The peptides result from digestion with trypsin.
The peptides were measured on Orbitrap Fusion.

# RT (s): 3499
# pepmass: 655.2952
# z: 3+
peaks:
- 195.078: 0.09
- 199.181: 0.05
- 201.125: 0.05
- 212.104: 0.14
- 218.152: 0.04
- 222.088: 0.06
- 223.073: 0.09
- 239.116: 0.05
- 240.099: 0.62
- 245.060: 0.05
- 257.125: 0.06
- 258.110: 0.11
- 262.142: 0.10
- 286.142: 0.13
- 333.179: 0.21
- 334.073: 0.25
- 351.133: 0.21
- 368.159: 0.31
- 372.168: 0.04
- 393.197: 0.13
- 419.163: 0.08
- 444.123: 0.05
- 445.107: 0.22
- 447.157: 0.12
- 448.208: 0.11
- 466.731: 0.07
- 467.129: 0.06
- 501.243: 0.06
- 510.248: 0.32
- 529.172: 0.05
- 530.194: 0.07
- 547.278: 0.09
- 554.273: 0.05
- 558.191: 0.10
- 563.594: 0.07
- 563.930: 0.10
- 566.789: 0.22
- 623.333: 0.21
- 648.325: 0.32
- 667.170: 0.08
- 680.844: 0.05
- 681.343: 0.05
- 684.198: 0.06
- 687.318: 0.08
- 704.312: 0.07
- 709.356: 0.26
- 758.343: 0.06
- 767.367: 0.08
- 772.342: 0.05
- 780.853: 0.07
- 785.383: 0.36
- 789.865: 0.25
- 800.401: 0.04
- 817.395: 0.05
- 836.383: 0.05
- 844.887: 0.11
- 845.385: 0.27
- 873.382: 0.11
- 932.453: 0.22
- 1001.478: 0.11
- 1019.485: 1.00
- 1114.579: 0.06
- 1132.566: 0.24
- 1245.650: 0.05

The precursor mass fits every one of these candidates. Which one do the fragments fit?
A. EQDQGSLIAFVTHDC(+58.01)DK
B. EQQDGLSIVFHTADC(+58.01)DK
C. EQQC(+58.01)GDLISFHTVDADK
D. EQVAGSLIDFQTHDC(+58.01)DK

EQQC(+58.01)GDLISFHTVDADK, candidate C. Ion matches (b and y): 3 for A, 4 for B, 19 for C and 2 for D.

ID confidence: 99%
Peak identities:
1019.485 → y9
240.099 → b2-H2O
785.383 → y7
648.325 → y6
510.248 → y9++
368.159 → b3-H2O
845.385 → y15-NH3++
709.356 → y13++
334.073 → internal C(+58.01)GD
789.865 → y14++
1132.566 → y10
566.789 → y10++
932.453 → y8
623.333 → y11++
333.179 → y3
393.197 → y7++
286.142 → internal GDL
447.157 → internal C(+58.01)GDL
1001.478 → y9-H2O
258.110 → b2
844.887 → y15-H2O++
448.208 → y4
262.142 → y2
547.278 → y5
767.367 → y7-H2O
466.731 → y8++
780.853 → y14-H2O++
257.125 → internal QQ
501.243 → y9-H2O++
529.172 → b4-H2O
201.125 → internal IS
681.343 → y12++ isotope
680.844 → y12++
239.116 → internal HT
1245.650 → y11
372.168 → internal SFH